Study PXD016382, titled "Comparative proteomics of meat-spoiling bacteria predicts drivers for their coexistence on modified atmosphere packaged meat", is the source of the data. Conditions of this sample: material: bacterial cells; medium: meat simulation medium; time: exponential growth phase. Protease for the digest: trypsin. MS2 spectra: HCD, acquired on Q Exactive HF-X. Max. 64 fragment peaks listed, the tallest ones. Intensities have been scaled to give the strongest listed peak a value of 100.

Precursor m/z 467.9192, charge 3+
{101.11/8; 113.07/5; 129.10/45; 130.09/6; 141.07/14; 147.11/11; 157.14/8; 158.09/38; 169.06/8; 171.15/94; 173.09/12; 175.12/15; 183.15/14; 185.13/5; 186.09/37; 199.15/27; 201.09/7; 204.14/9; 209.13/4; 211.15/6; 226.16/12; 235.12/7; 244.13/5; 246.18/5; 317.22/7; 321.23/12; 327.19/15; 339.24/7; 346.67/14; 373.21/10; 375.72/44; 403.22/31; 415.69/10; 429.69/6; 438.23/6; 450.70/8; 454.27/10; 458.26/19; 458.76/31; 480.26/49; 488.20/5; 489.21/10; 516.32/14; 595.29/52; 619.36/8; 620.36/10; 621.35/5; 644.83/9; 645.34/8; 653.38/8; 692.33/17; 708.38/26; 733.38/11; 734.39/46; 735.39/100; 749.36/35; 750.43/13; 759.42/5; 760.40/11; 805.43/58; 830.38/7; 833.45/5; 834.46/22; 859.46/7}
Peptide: IADDKVN[Deamidated]AEQAVK (prob. 65%); or IADDKVNAEQ[Deamidated]AVK (prob. 10%); or other (prob. 25%)
Too few site-determining ions to place the modification firmly.
Precursor neutral mass: 1400.736 Da
Fragment annotation (first sequence):
- 129.10: y1-H2O
- 760.40: y7
- 147.11: y1
- 644.83: y12++
- 157.14: a2
- 101.11: immonium K
- 859.46: y8
- 317.22: y3
- 130.09: y1-NH3
- 246.18: y2
- 185.13: b2